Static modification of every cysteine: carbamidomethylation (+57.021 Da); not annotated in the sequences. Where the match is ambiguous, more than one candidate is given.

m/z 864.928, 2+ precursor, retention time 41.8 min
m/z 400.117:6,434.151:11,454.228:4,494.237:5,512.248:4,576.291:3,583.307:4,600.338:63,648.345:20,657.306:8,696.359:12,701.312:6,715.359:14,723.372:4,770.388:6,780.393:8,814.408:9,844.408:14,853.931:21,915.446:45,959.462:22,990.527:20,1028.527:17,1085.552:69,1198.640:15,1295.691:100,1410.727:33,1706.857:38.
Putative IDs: {"NGFDPLGLAEDPENLK": "99%"}
Mods: none; Chemical formula: C76H117N19O27; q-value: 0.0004; Source protein: Chlorophyll a-b binding protein 4, chloroplastic (LHCA4, P27521); Residues: 75-90; Precursor neutral mass: 1727.841 Da; Termini: one end was not made by the enzyme
Labelled peaks:
ion	m/z
y12	1295.691
y10	1085.552
y5	600.338
y8	915.446
y13	1410.727
y12^2+	648.345
y9	1028.527
y11	1198.640
y7	844.408
y6	715.359
b8	814.408
y14-18^2+	770.388
PENL internal	454.228
y5-17	583.307

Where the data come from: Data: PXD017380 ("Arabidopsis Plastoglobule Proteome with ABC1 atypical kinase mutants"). The sample under study is from Arabidopsis thaliana. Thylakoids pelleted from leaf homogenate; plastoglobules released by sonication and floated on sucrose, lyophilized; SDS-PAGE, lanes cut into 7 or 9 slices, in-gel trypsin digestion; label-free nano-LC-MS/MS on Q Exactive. The sample: strain: Col-0; time: 2.5 weeks growth; medium: soil, 16 hour photoperiod. Digestion protease: trypsin. Instrument: Q Exactive.